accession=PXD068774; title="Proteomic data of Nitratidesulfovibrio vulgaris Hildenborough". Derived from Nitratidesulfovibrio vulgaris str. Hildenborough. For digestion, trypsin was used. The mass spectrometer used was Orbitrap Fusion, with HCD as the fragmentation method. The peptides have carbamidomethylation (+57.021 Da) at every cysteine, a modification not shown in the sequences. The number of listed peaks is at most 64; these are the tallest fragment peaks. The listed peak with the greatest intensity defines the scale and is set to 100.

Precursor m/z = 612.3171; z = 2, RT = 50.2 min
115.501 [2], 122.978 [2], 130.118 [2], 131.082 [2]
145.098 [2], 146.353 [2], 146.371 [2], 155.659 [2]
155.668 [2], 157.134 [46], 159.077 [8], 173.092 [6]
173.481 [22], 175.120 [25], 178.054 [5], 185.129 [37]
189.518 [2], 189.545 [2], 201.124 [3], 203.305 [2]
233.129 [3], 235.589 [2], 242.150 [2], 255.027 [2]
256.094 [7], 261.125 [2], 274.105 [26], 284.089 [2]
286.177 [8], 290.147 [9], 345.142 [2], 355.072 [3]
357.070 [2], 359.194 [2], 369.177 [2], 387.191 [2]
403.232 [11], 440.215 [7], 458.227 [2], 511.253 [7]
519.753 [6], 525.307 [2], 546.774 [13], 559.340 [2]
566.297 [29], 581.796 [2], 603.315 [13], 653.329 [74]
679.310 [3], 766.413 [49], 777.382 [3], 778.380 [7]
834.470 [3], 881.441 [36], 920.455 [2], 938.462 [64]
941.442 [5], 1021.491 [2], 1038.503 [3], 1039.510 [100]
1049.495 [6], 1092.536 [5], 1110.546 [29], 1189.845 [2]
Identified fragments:
y1 +R 175.120
y2 +D 290.147
y3 +I 403.232
y4 +Y 566.297
y5 +S 653.329
y6 +L 766.413
y7 +D 881.441
y8 +G 938.462
y9 +T 1039.510
y10 +A 1110.546
b2 +LA 185.129
b3 +T 286.177
b5 +GD 458.227
y8-H2O 920.455
y9-H2O 1021.491
y9-H2O(2+) 511.253
y10-H2O 1092.536
y10-H2O(2+) 546.774
b5-H2O 440.215
a2 157.134
precursor-H2O(2+) 603.315
int. TG-CO 131.082
int. AT-CO 145.098
int. TG 159.077
int. AT 173.092
int. LS 201.124
int. TGD-H2O 256.094
int. TGD 274.105
int. ATGD 345.142
int. TGDL 387.191
Peptide call: LATGDLSYIDR (confident, 99%)
Modifications: none | Formula: C53H86N14O19 | Matched intensity: 85% | Cleavages seen: 10 of 10 | Protein: Phenylacetate-coenzyme A ligase, putative (DVU_3253, Q726B2) | Observed mass: 1222.620 Da | Residues the ladder does not order: none